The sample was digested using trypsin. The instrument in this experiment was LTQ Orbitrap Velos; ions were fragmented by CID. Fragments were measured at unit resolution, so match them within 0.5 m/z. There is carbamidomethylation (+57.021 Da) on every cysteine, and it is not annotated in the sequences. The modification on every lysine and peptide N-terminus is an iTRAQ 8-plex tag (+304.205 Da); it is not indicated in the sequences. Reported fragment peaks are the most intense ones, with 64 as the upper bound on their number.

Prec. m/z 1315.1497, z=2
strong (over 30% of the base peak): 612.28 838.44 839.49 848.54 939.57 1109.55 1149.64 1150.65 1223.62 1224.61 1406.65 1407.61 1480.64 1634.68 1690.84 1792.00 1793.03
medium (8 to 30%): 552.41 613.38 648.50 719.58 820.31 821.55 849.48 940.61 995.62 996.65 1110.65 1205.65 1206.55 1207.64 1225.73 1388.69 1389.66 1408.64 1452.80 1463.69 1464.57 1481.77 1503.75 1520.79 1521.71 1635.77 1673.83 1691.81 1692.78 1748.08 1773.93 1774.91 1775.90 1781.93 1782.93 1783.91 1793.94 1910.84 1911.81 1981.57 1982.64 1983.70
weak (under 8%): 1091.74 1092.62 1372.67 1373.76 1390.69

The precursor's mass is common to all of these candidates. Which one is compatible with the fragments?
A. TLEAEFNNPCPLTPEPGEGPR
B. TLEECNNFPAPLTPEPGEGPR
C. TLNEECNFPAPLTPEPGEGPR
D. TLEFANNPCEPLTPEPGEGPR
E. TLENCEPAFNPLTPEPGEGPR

Choice A, TLEAEFNNPCPLTPEPGEGPR.

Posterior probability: 99%
Peak identities:
ion	m/z
y6	612.28
y6 isotope	613.38
b3	648.50
b4	719.58
y8-NH3	821.55
y8	838.44
y8 isotope	839.49
b5	848.54
b5 isotope	849.48
y9	939.57
y9 isotope	940.61
b6	995.62
b6 isotope	996.65
b7-H2O	1091.74
b7-NH3	1092.62
b7	1109.55
b7 isotope	1110.65
y11	1149.64
y11 isotope	1150.65
b8-H2O	1205.65
b8	1223.62
b8 isotope	1224.61
y13-H2O	1388.69
y13-NH3	1389.66
y13-NH3 isotope	1390.69
y13	1406.65
y13 isotope	1407.61
a10	1452.80
b10-NH3	1463.69
b10-NH3 isotope	1464.57
b10	1480.64
b10 isotope	1481.77
y14-NH3	1503.75
y14	1520.79
y14 isotope	1521.71
y15	1634.68
y15 isotope	1635.77
b12-NH3	1673.83
b12	1690.84
b12 isotope	1691.81
b13-H2O	1773.93
y16	1781.93
y16 isotope	1782.93
b13	1792.00
b13 isotope	1793.03
y17	1910.84
y17 isotope	1911.81